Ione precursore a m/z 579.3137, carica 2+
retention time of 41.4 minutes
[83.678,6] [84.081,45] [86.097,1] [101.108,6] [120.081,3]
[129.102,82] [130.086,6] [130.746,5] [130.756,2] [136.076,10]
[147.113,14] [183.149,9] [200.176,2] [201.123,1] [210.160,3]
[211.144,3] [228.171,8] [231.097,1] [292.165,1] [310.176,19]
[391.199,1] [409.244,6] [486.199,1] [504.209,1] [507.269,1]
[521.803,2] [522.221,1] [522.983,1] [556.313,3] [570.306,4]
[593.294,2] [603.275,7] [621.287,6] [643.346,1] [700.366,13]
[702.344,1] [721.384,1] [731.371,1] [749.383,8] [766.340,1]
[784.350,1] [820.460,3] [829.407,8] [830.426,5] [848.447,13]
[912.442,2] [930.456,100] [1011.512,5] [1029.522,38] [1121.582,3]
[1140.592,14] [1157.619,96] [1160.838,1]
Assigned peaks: {"y1": 147.11, "y2": 310.18, "y3": 409.24, "y4": 556.31, "y5": 643.35, "y6": 700.37, "y7": 829.41, "y8": 930.46, "y9": 1029.52, "b2": 228.17, "b7": 749.38, "b8": 848.45, "b9": 1011.51, "y1-18": 129.10, "y1-17": 130.09, "y2-18": 292.17, "y8-18": 912.44, "b2-18": 210.16, "b2-17": 211.14, "b7-18": 731.37, "a1": 101.11, "a2": 200.18, "a7": 721.38, "a8": 820.46, "prec-18^2": 570.31, "prec": 1157.62, "int. VT": 201.12, "int. TE": 231.10, "int. GSFV": 391.20, "imm K-17": 84.08, "imm F": 120.08, "imm Y": 136.08}
Possible sequences: {"KVTEGSFVYK": 0.99}
Modifications: none
Chemical formula: C54H84N12O16
Calculated monoisotopic mass: 1156.6128 Da
Intensity explained: 88%
Bonds covered: 9 of 9
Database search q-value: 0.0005
Species: Homo sapiens
Observed mass: 1156.613 Da
Order taken from the database: none

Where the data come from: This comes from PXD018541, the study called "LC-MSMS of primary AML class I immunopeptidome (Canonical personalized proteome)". The sample is from Homo sapiens. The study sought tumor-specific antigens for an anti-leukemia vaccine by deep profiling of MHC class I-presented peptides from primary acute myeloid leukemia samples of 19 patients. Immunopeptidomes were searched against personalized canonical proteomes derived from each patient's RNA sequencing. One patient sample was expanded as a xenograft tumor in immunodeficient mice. Experimental condition: material: leukemic blasts; clinical group: acute myeloid leukemia; extract: MHC class I peptides. Protease: none. Source instrument: Q Exactive HF.